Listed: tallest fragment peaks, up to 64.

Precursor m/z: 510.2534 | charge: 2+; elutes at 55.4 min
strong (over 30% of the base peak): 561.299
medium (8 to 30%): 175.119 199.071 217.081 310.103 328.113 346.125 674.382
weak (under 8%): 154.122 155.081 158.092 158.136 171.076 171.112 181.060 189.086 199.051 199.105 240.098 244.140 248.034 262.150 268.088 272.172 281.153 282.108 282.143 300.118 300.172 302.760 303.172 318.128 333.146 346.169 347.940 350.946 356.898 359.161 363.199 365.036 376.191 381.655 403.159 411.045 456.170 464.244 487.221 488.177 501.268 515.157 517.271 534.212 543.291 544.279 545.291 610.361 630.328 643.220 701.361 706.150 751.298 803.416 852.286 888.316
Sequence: [+42.0106]-SSEIPTTSR
Est. probability: 99%
Other possibilities: nothing close
Modified residues: acetylation on the N-terminus
Error: -0.8 ppm
Intensity explained: 65%
Protein's organism: Chlamydomonas reinhardtii
Precursor neutral mass: 1018.492 Da
Stretches of unproven order: S1-S2
Annotation:
175.119	y1
262.150	y2
363.199	y3
464.244	y4
561.299	y5
281.153	y5++
674.382	y6
217.081	b2
346.125	b3
158.092	y1-NH3
244.140	y2-H2O
346.169	y3-NH3
543.291	y5-H2O
199.071	b2-H2O
328.113	b3-H2O
189.086	a2
318.128	a3
171.112	internal-PT-CO
199.105	internal-PT

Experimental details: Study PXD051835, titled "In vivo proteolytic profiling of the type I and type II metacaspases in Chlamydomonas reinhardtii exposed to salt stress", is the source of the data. The sample comes from Chlamydomonas reinhardtii. The study maps in vivo protease substrates of the two metacaspases (type I and type II) of the green alga Chlamydomonas reinhardtii under standard conditions and salt stress. Wild type and each metacaspase mutant were differentially labelled at protein N-termini, mixed 1:1, and N-terminal peptides enriched, giving four mixed samples (two mutants by two conditions). Recorded for this sample: material: cells; extract: N-terminal peptides enriched by strong cation exchange; mix: wild type (light label) and metacaspase mutant (heavy label). Peptides were generated by digestion with trypsin. Precursors were fragmented using HCD; instrument: Q Exactive HF.